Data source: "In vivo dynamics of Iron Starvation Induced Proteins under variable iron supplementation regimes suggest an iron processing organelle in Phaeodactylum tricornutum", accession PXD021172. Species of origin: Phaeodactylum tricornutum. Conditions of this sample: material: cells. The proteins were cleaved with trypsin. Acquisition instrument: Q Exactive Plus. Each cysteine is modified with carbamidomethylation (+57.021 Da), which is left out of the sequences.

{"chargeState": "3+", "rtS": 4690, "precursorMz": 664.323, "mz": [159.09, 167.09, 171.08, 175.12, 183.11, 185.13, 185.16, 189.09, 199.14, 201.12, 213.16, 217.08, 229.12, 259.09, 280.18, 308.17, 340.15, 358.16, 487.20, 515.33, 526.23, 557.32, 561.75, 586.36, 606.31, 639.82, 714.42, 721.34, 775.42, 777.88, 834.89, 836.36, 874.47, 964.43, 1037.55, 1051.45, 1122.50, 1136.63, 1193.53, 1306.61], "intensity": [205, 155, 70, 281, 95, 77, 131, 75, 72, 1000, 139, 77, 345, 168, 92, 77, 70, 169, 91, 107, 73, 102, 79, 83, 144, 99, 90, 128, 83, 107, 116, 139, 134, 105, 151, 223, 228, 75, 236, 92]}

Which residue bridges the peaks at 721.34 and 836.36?
The gap is 115.02, which matches aspartate (D), residue mass 115.03.

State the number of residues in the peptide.
Residues: 17.

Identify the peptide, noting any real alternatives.
1. DLEEVVLAASQDDFFHR: 0.99

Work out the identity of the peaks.
- y1, 175.12
- y4, 606.31
- y5, 721.34
- y6, 836.36
- y7, 964.43
- y8, 1051.45
- y8++, 526.23
- y9, 1122.50
- y9++, 561.75
- y10, 1193.53
- y11, 1306.61
- b2, 229.12
- b3, 358.16
- b4, 487.20
- b3-H2O, 340.15
- a2, 201.12
- internal LA, 185.13
- internal VL-CO, 185.16
- internal VV, 199.14
- internal VL, 213.16
- internal EE, 259.09

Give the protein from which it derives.
Uncharacterized protein (VPS45, B5Y3H5), residues 254 to 270.

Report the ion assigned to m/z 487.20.
m/z 487.20 represents b4, namely the first 4 residues (DLEE), charge 1+.